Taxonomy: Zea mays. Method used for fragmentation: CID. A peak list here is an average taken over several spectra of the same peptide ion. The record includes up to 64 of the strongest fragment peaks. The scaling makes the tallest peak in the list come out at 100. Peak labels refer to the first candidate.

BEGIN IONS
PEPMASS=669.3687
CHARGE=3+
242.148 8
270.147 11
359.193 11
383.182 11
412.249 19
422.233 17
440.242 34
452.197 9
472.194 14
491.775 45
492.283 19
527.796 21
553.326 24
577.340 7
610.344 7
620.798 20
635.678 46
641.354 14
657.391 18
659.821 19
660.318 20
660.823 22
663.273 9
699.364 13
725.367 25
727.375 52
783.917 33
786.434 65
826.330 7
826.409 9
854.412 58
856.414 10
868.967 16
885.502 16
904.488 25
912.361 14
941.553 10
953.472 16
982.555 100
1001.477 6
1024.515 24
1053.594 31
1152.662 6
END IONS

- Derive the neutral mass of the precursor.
  Take the m/z, subtract 1.00728, multiply what remains by 3, and you get 2005.084 Da.

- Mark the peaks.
  359.193 y3 +PSR
657.391 y6 +GLK
786.434 y7 +E
885.502 y8 +V
982.555 y9 +P
491.775 y9^2
1053.594 y10 +A
1152.662 y11 +V
641.354 y12^2 +E
727.375 y14^2 +GD
783.917 y15^2 +L
868.967 y17^2 +GL
904.488 y18^2 +A
635.678 y19^3 +P
270.147 b3 +TPA
440.242 b5 +GL
553.326 b6 +L
610.344 b7 +G
725.367 b8 +D
854.412 b9 +E
953.472 b10 +V
1024.515 b11 +A
422.233 b5-H2O
242.148 a3
412.249 a5
826.409 a9
383.182 int. PVEG
492.283 y9^2 isotope

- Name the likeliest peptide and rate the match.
  TPAGLLGDEVAPVEGLKPSR
Assignment confidence: 0.98